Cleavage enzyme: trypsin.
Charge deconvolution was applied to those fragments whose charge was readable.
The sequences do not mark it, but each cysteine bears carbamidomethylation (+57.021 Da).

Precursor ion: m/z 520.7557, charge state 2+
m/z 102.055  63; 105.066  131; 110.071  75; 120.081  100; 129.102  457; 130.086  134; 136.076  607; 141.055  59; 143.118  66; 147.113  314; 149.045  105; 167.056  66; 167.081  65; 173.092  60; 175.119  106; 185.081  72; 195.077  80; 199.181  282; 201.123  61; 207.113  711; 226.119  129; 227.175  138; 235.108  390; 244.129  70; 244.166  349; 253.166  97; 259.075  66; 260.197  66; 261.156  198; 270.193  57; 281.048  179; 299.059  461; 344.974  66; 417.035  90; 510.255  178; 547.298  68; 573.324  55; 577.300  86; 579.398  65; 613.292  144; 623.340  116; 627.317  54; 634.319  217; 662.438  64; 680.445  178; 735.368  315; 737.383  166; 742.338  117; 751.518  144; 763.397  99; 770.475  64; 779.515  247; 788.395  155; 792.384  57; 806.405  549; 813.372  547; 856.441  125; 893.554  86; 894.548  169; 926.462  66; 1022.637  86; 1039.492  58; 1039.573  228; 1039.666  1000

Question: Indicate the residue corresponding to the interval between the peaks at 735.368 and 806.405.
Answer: The step is 71.037; alanine (A) has residue mass 71.037 and matches it.

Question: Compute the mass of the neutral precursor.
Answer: The expression (m/z − 1.00728) × 2 evaluates to 1039.497 Da.

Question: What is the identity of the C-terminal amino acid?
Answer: Lysine (K).

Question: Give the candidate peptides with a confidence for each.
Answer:
- AYATGPDFAK, firm

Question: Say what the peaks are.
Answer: 120.08 imm(F), 129.10 y1-18, 130.09 y1-17, 136.08 imm(Y), 147.11 y1, 201.12 y2-17, 207.11 a2, 235.11 b2, 577.30 y5, 634.32 y6, 735.37 y7, 788.40 y8-18, 806.41 y8